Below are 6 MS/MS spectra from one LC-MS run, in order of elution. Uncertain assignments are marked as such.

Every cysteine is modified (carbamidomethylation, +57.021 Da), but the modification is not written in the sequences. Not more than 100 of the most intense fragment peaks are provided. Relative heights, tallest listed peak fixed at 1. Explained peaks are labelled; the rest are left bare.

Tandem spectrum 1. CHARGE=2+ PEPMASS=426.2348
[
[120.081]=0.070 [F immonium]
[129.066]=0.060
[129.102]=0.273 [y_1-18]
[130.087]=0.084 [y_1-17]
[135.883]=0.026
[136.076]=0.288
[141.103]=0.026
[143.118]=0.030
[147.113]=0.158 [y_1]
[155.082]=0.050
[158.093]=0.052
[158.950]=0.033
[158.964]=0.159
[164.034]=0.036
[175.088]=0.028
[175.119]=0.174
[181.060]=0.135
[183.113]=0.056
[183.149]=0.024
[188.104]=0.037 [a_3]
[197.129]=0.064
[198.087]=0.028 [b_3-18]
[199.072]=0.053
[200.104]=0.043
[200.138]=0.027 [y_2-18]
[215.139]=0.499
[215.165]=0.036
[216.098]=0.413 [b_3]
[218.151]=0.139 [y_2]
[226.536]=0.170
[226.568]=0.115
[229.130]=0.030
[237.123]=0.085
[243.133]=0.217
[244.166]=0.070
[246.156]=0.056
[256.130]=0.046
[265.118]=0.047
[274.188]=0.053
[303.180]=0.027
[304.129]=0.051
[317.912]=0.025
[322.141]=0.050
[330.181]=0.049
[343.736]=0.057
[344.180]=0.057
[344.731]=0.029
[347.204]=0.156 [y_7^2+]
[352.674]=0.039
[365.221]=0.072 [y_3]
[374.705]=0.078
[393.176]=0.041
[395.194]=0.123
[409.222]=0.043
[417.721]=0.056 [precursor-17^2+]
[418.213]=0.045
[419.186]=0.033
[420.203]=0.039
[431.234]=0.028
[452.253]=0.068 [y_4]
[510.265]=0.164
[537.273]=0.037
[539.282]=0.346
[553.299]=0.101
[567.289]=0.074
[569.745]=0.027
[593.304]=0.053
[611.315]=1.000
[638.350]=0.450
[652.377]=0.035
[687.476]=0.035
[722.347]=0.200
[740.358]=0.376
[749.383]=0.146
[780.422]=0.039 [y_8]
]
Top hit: ASGLASFAK
Probability: 0.90
Calculated monoisotopic mass: 850.4549 Da; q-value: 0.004; From protein: Uncharacterized protein (DAEQUDRAFT_406506, A0A165NNA8)

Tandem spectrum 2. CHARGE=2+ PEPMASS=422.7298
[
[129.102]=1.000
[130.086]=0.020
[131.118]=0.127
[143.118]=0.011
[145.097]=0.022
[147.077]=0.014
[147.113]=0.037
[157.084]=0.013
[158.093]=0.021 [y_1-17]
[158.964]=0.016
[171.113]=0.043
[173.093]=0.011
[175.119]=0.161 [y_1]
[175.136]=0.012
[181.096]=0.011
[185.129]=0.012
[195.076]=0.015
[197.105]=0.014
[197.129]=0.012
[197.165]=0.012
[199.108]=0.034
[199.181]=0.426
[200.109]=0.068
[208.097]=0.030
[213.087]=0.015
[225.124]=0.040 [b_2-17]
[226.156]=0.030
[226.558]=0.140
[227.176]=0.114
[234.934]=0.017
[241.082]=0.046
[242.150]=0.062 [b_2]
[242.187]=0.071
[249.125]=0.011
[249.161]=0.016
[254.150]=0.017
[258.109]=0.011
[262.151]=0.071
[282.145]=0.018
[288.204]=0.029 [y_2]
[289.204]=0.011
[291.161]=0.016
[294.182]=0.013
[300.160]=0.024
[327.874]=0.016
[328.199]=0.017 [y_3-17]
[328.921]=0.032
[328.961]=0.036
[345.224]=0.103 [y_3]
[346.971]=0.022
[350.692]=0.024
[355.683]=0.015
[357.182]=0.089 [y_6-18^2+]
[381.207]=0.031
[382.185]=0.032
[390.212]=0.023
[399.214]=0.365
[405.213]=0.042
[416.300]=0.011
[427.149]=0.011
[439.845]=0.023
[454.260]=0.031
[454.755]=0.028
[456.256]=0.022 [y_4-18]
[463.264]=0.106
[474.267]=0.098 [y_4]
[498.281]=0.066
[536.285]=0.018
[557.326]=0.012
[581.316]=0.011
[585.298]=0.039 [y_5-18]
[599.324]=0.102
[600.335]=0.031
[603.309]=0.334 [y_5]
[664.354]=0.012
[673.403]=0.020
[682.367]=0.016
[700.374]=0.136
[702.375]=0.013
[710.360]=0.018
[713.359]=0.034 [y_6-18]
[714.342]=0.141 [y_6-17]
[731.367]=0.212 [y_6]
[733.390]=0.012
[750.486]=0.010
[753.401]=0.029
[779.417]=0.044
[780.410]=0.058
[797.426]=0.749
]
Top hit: IQEEGLR
Probability: 0.95
Calculated monoisotopic mass: 843.4450 Da; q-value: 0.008
Apparently also in the isolation window: IIIKPTTVHSR (3+), giving 227.176 [b_2]; 262.151 [y_2]; 498.281 [y_4]; 599.324 [y_5]; 700.374 [y_6]; 797.426 [y_7]

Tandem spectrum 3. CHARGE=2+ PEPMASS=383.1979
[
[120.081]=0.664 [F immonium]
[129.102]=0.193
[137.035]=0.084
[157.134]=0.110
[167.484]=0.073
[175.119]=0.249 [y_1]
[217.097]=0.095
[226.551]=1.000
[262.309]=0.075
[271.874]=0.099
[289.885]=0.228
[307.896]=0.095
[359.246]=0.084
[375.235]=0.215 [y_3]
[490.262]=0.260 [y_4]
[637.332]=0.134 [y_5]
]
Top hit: GAFDSIR
Probability: 0.90
Calculated monoisotopic mass: 764.3817 Da; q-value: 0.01; From protein: Queuosine 5'-phosphate N-glycosylase/hydrolase (FOMPIDRAFT_1160066, S8FMN4)

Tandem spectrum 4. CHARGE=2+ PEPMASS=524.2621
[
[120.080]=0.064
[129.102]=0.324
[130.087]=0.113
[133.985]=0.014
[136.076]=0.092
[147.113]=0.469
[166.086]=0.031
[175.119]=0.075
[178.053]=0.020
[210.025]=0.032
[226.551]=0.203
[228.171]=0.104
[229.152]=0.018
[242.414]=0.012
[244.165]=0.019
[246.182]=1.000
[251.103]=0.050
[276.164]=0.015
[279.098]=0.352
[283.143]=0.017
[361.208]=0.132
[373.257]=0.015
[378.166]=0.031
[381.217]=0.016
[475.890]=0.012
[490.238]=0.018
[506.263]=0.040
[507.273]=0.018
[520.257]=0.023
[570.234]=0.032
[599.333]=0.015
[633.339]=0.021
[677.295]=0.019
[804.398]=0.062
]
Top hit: not identified

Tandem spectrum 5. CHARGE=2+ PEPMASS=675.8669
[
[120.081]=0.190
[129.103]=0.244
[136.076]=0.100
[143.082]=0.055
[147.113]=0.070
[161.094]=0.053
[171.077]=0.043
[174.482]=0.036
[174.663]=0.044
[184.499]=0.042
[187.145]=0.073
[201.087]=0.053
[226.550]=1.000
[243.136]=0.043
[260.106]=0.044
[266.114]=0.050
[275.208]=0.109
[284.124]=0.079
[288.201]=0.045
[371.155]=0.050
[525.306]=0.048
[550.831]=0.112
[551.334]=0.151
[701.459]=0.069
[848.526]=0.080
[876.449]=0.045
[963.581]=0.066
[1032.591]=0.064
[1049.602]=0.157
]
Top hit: no peptide assigned

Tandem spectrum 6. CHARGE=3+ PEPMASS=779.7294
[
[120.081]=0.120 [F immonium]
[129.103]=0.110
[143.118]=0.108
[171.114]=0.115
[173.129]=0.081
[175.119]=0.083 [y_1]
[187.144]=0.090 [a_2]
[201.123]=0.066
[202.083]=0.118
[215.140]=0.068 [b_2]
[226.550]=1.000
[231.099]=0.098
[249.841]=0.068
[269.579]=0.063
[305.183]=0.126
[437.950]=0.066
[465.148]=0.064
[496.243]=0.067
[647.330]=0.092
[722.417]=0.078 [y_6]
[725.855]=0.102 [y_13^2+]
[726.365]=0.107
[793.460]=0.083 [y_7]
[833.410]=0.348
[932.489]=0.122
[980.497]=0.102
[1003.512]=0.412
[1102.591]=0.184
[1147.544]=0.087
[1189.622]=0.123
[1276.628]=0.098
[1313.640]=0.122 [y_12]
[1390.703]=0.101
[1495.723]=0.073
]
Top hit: LTETETVIHSDNGFATVAYLR
Probability: 0.90
Calculated monoisotopic mass: 2336.1648 Da; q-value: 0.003; From protein: Diphthine--ammonia ligase (FOMPIDRAFT_49117, S8EHP2)

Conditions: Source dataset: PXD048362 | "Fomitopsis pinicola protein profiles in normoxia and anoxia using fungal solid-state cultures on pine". Derived from Fomitopsis pinicola. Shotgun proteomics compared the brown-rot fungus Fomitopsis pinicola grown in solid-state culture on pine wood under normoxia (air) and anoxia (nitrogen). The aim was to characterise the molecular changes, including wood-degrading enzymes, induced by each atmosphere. The proteins had been digested by trypsin. The experiment used Orbitrap Exploris 480 as its mass spectrometer.